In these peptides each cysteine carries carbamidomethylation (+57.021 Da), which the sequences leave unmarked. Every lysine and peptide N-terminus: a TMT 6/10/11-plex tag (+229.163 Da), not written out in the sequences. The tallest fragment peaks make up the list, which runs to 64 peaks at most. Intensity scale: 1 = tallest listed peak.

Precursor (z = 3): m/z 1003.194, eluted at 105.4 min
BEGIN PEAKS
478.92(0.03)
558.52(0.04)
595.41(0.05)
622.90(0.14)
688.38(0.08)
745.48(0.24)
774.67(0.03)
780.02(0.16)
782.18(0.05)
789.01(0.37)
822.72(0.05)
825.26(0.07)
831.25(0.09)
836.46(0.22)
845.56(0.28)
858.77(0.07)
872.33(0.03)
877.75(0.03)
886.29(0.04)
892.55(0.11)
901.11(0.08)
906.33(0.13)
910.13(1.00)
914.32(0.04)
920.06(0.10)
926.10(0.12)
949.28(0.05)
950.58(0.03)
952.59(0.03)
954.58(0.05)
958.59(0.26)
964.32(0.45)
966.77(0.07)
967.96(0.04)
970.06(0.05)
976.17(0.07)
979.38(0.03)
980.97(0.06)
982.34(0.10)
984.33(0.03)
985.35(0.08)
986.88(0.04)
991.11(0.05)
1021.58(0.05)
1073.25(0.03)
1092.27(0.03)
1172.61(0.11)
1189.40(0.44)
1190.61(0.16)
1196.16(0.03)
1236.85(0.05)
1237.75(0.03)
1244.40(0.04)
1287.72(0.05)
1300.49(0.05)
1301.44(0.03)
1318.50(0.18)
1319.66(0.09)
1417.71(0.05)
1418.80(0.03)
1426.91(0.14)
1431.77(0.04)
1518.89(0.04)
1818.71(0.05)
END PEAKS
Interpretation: SGKD[Dehydrated]GVMEMNSIEPAKETTTNV 70% or S[Dehydrated]GKDGVMEMNSIEPAKETTTNV 10%
The site of the modification is ambiguous.
Labelled peaks (top candidate): 558.52 [b7^2] | 595.41 [y9^2] | 622.90 [b8^2] | 688.38 [b9^2] | 745.48 [b10^2] | 780.02 [b11-H2O^2] | 789.01 [b11^2] | 836.46 [b12-H2O^2] | 845.56 [b12^2] | 901.11 [b13-H2O^2] | 910.13 [b13^2] | 958.59 [b14^2] | 964.32 [b21^3] | 1021.58 [y7] | 1172.61 [b16^2 or y9-NH3] | 1189.40 [y9] | 1287.72 [b18^2] | 1318.50 [y10] | 1319.66 [y10 isotope] | 1431.77 [y11] | 1518.89 [y12]

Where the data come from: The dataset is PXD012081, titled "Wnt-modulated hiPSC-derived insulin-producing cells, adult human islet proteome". Species of origin: Homo sapiens. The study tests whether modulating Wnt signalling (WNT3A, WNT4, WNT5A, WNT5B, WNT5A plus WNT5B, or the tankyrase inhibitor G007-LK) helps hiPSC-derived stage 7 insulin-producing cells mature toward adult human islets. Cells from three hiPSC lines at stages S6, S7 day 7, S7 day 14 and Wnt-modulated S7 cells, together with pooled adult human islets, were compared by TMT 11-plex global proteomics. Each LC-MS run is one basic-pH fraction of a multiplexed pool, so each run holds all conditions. Conditions of this sample: run type: fraction series; material: hiPSC-derived pancreatic endocrine cells and adult pancreatic islets (mixed in TMT pool); extract: basic pH reversed-phase peptide fraction. The peptides come from proteins digested with trypsin. MS/MS on Orbitrap Fusion, fragmentation by CID. The fragment scans are low resolution (about ±0.5 m/z).